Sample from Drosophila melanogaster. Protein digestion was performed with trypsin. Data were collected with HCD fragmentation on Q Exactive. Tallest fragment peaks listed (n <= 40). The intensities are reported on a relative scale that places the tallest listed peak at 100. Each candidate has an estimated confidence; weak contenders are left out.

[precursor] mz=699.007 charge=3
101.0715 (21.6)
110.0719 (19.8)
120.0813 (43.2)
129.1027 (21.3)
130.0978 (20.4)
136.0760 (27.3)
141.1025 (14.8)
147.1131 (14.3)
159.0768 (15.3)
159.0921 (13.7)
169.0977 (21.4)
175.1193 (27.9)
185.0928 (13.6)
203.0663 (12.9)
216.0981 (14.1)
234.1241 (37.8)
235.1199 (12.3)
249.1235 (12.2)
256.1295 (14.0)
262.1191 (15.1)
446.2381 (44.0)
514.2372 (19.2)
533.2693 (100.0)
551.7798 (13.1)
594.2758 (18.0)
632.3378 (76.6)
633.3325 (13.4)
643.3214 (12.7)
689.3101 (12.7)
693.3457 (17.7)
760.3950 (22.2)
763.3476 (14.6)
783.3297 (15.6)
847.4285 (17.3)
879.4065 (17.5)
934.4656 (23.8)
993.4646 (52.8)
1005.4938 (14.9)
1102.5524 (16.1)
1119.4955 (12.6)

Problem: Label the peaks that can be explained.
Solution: 175.1193 = y1 +R; 446.2381 = y4 +PSS; 533.2693 = y5 +S; 632.3378 = y6 +V; 760.3950 = y7 +Q; 847.4285 = y8 +S; 934.4656 = y9 +S; 1005.4938 = y10 +A; 1102.5524 = y11 +P; 551.7798 = y11^2; 203.0663 = b2 +SD; 783.3297 = b8; 993.4646 = b10 +PL; 141.1025 = internal PA-28; 159.0768 = internal AS; 169.0977 = internal PA; 185.0928 = internal SP; 216.0981 = internal SQ; 235.1199 = internal PH; 256.1295 = internal ASP; 101.0715 = Q immonium; 110.0719 = H immonium

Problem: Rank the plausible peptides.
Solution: SDTASPHSPLPASSQVSPSSR
Confidence in the match: secure

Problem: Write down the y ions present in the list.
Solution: y1, y4, y5, y6, y7, y8, y9, y10 and y11.